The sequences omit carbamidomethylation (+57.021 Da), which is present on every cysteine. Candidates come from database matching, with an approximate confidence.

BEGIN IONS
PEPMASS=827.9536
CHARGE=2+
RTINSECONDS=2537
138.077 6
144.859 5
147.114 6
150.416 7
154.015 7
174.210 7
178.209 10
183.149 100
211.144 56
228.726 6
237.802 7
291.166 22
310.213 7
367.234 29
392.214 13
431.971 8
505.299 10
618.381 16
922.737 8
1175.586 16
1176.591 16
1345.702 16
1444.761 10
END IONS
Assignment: [Delta:H(2)C(2)]-AIVGIDENQALLTSGK
Certainty: 0.85
PTMs: an acetaldehyde adduct on the N-terminus | Calculated monoisotopic mass: 1653.8938 Da | Mass error: -0.7 ppm | Protein: PKD domain containing protein (Fjoh_1410, A5FK25) | Location: 209-224 | Species: Flavobacterium johnsoniae | Order not fixed by the main ion series: A1-I2, D6-A10, S14-G15
Matched peaks: y1 at 147.114, y3 at 291.166, y4 at 392.214, y5 at 505.299, y6 at 618.381, y11 at 1175.586, y13 at 1345.702, y14 at 1444.761, b2 at 211.144, b3 at 310.213, b4 at 367.234, a2 at 183.149, y11 isotope at 1176.591

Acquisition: Species sampled: Flavobacterium johnsoniae UW101. Digested with trypsin. MS/MS acquired on Orbitrap Fusion Lumos.